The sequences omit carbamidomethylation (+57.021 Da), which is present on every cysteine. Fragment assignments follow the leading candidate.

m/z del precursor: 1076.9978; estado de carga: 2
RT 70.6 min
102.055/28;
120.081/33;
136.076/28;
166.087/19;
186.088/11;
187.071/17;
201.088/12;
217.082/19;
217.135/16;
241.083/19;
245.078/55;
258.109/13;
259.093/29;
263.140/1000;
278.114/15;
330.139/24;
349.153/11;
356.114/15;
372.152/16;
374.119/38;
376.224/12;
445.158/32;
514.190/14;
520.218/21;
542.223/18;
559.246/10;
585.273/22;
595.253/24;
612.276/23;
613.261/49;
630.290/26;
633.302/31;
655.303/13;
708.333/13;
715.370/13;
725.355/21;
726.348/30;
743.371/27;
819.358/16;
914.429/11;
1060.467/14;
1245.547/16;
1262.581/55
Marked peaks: 166.087 is y1 | 263.140 is y2 | 376.224 is y3 | 330.139 is b4 | 630.290 is b8 | 743.371 is b9 | 914.429 is b11 | 1262.581 is b14 | 514.190 is b7-NH3 | 612.276 is b8-H2O | 613.261 is b8-NH3 | 725.355 is b9-H2O | 726.348 is b9-NH3 | 1060.467 is b12-NH3 | 1245.547 is b14-NH3 | 186.088 is int(NA) | 187.071 is int(AD) | 201.088 is int(EA) | 217.082 is int(DE-CO) | 241.083 is int(EE-H2O) | 245.078 is int(DE) | 258.109 is int(AAD) | 259.093 is int(EE) | 278.114 is int(NY) | 349.153 is int(YNA) | 372.152 is int(NAAD) | 374.119 is int(DEE) | 445.158 is int(ADEE) | 102.055 is imm. E | 120.081 is imm. F | 136.076 is imm. Y
Suggested sequence: ASGNSGGVLGNYNAADEEAIPF [probable]
PTMs: none
Molecular formula: C92H137N25O35
Calculated mass: 2151.9709 Da
Bond coverage: 8 of 21
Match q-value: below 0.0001
Precursor neutral mass: 2151.981 Da

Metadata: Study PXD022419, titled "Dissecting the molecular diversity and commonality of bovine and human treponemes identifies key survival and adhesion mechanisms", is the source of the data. Sample details: material: cell pellet. Proteins were proteolysed with trypsin. Spectra were acquired on Q Exactive.